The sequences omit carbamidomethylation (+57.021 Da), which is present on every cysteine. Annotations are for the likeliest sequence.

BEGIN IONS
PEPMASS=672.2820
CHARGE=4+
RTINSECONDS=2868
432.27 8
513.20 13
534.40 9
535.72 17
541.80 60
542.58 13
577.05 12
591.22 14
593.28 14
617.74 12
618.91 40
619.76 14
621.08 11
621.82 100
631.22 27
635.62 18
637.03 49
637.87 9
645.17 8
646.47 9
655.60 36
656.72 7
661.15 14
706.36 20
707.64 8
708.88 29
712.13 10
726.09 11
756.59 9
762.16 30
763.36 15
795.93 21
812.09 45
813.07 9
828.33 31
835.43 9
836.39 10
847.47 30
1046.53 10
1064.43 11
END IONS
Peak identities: 432.27: y3, 631.22: y6, 513.20: y9^2+, 618.91: y11^2+, 812.09: y14^2+, 541.80: y14^3+, 708.88: y19^3+, 762.16: y20^3+, 795.93: y21^3+, 828.33: y22^3+, 1064.43: b10, 726.09: b13^2+, 1046.53: b10-18
Matches:
* FGPTCSGDKNPCEPNPCHGAAPCR - confident, 99%
Mods: only the fixed ones
Matched intensity: 41%
Bond coverage: 9 of 23
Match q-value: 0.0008
Precursor neutral mass: 2685.099 Da
Order not shown by the fragments: F1-G2, S6-N10, P11-E13, P14-N15, P16-H18, G19-A21, P22-R24

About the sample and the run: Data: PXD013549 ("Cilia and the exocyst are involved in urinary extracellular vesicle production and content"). Origin (species): Canis lupus familiaris. Conditions of this sample: strain: MDCK; material: extracellular vesicles from conditioned medium; medium: MEM with 5% exosome-depleted FBS; extract: ultracentrifugation pellet, tryptic digest. Protease used: trypsin. Run on LTQ Orbitrap Elite. Low-resolution MS/MS; allow 0.5 m/z on fragment masses.